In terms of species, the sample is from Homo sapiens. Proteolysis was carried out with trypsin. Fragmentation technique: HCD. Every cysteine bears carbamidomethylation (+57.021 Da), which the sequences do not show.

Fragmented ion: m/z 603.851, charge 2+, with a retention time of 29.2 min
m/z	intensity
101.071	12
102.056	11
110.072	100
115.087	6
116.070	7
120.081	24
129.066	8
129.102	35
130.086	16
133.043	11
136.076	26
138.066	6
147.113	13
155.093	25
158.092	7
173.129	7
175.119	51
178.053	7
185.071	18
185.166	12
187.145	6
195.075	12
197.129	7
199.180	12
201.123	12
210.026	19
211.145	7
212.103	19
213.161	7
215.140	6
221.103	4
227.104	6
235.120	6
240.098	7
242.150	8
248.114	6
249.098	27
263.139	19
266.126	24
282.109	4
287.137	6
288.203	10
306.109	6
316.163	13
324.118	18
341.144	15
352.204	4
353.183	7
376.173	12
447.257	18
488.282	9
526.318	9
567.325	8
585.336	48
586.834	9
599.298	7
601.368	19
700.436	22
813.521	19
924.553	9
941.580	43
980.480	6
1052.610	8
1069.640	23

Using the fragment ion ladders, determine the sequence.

The precursor ion at m/z 603.851 carries charge 2+, so its neutral mass is 1205.687 Da.

y series, read from the C-terminus, beginning at water plus a proton (19.018):
y1 175.119: +156.101 = R
y? 488.282: +313.163 = an unread stretch
y? 601.368: +113.086 = L/I
y? 700.436: +99.068 = V
y? 813.521: +113.085 = L/I
y? 941.580: +128.059 = Q
y? 1069.640: +128.060 = Q
MH+ minus the last y ion: 137.05 = H

From these steps alone: HQQLVL[313.163]R. Each L may be isoleucine.

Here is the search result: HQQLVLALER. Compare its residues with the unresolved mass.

313.163: ALE, 313.164 by calculation
The whole peptide comes to 1205.688 Da, against 1205.687 measured.

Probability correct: 99%
Marked peaks:
ion	m/z
y1	175.119
y4	488.282
y5	601.368
y6	700.436
y7	813.521
y8	941.580
y9	1069.640
b2	266.126
y1-17	158.092
y2-17	287.137
y8-17	924.553
y9-17	1052.610
y9-18^2+	526.318
b2-18	248.114
b2-17	249.098
b3-18	376.173
internal LV-28	185.166
internal LV	213.161
internal QL	242.150
Imm-Q	101.071
Imm-E	102.056
Imm-H	110.072